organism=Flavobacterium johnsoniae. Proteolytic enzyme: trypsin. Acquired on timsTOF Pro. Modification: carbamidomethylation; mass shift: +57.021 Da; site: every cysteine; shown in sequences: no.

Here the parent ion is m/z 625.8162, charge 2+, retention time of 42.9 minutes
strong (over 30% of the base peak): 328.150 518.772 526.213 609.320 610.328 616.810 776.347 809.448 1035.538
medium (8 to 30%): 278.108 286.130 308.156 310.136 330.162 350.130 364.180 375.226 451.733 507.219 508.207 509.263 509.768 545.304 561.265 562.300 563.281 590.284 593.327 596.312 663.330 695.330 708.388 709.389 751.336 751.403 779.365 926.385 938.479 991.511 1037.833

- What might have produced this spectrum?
  QSPETVYADLK
Confidence: secure, 99%

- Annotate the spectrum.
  {"internal PET": 328.150, "y3": 375.226, "y9-H2O^2": 509.263, "y9-NH3^2": 509.768, "b5-NH3": 526.213, "internal PETVY": 590.284, "y5": 609.320, "parent-H2O^2": 616.810, "y6": 708.388, "y7": 809.448, "y8": 938.479, "y9": 1035.538}

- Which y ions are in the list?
  y3, y5, y6, y7, y8 and y9.

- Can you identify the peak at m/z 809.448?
  What appears at m/z 809.448 is y7, namely the last 7 residues (TVYADLK), charge 1+.